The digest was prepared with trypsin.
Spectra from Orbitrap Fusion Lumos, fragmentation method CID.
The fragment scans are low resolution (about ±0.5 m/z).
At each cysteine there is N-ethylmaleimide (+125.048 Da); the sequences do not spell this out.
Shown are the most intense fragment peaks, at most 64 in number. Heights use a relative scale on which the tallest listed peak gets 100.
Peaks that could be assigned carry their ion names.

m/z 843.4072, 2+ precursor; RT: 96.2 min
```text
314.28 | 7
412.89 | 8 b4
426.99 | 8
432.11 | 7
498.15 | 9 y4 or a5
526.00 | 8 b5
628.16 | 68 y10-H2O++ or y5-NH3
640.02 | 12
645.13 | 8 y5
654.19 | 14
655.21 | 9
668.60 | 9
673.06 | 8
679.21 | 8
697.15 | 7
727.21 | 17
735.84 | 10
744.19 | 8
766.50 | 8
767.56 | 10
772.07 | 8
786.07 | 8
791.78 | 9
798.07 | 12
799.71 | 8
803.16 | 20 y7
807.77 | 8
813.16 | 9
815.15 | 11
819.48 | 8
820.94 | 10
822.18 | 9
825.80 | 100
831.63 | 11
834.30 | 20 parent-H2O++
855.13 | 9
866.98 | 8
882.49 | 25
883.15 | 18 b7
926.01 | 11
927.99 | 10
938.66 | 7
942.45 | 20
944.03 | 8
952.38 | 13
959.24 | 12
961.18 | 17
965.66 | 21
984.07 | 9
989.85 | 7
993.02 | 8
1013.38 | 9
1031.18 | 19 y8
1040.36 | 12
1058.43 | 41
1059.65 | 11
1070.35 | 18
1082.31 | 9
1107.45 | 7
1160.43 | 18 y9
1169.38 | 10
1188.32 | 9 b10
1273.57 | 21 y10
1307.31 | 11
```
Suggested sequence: VDVVLECTGFYTSK
Match confidence: high
Modifications: only the fixed ones
Calculated monoisotopic mass: 1684.8018 Da
Precursor mass error: -1.2 ppm
Intensity explained: 25%
Cleavages seen: 6 of 13
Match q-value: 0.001
Observed mass: 1684.800 Da
Peptide ends: one end was not made by the enzyme
Order not shown by the fragments: V1-V4, T8-G9, Y11-K14